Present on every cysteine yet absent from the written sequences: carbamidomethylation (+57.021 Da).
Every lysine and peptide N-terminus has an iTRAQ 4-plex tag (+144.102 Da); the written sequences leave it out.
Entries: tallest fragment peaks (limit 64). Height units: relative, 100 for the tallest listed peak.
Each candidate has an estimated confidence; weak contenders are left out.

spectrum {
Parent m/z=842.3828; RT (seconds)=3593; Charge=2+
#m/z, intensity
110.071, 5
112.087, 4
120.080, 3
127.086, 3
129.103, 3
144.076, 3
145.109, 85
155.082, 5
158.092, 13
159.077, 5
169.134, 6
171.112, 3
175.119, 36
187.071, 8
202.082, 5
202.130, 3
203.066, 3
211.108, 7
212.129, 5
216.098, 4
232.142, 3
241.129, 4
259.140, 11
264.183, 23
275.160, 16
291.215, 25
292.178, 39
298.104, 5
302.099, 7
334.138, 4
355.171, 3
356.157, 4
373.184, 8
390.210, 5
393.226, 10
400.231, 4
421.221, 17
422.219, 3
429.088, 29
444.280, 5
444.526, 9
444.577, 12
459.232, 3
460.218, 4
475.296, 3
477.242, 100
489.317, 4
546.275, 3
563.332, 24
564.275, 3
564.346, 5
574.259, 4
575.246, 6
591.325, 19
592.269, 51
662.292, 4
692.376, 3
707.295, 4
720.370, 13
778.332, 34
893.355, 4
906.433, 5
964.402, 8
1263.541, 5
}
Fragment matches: y1 +R 175.119, y3 +NT 390.210, y4 +S 477.242, y5 +D 592.269, y6 +D 707.295, y7 +A 778.332, y8 +D 893.355, y9 +A 964.402, y12 +GLE 1263.541, b1 +F 292.178, b2 +E 421.221, b4 +GL 591.325, b5 +E 720.370, b7 +AD 906.433, y1-NH3 158.092, y2-NH3 259.140, y3-NH3 373.184, y4-H2O 459.232, y4-NH3 460.218, y5-H2O 574.259, y5-NH3 575.246, a1 264.183, a2 393.226, a4 563.332, a5 692.376, int EG-CO 159.077, int GL 171.112, int EG 187.071, int SN 202.082, int DS 203.066, int NT 216.098, int DAD 302.099, immonium R-NH3 112.087, immonium F 120.080, intact tag 145.109
Proposed sequence: FEGLEADADDSNTR
Est. probability: 99%
Other contenders: none close
Precursor mass error: +0.3 ppm
Matched intensity: 75%
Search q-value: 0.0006
From protein: Ras GTPase-activating-like protein IQGAP3 (IQGAP3, Q86VI3)
Location: 1350-1363
Protein's organism: Homo sapiens
Measured neutral mass: 1682.751 Da
Stretches of unproven order: G3-L4, N12-T13

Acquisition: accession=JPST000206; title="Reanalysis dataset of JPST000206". Origin (species): Homo sapiens. Conditions of this sample: strain: HCT116; material: cells; extract: IMAC phosphopeptide enrichment; itraq mix: metastatic clone (116, 117) and non-metastatic parent clone (114, 115). Digestion of the proteins employed trypsin. The instrument was LTQ Orbitrap Velos.